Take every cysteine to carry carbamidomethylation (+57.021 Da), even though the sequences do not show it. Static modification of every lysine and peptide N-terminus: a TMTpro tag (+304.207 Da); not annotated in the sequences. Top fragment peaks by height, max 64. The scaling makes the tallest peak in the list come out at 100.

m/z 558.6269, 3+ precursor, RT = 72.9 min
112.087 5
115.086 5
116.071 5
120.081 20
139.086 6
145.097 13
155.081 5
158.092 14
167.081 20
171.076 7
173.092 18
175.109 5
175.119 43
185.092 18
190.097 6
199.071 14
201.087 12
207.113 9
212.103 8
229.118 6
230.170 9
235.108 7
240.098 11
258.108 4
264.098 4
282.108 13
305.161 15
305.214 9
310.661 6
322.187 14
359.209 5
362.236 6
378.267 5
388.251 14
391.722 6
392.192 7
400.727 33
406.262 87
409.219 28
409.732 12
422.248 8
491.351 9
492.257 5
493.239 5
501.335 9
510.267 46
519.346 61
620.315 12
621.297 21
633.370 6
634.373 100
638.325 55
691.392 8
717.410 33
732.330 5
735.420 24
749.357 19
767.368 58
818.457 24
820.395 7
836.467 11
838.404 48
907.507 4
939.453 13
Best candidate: TIDTTAEQTSFR (confidence 99%)
Modified residues: only the fixed ones; Backbone bonds with an ion: 11 of 11; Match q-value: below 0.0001; From protein: Titin (TTN, Q8WZ42); Location: 13971-13982; Organism: Homo sapiens
Interpreted peaks:
b3: 634.373
b1: 406.262
b2: 519.346
y6: 767.368
y5: 638.325
y7: 838.404
y4: 510.267
y1: 175.119
b4-H2O: 717.410
y3: 409.219
b4: 735.420
b5-H2O: 818.457
y5-NH3: 621.297
imm F: 120.081
y6-H2O: 749.357
int TA: 173.092
y2-NH3: 305.161
y2: 322.187
y1-NH3: 158.092
int TA-CO: 145.097
y8: 939.453
y5-H2O: 620.315
int AE: 201.087
b5: 836.467
int EQ-H2O: 240.098
a2: 491.351
b2-H2O: 501.335
int SF-CO: 207.113
tag ion: 305.214
y3-NH3: 392.192
y7-H2O: 820.395
int SF: 235.108
y5-H2O^2+: 310.661
int ID: 229.118
a1: 378.267
imm R-NH3: 112.087
y4-NH3: 493.239
int TA-H2O: 155.081
y4-H2O: 492.257
int EQ: 258.108
b6: 907.507

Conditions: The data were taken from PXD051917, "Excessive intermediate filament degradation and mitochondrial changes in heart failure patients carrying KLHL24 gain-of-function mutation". Sample organism: Homo sapiens. Digested with trypsin. Data were collected with HCD fragmentation on Orbitrap Exploris 480.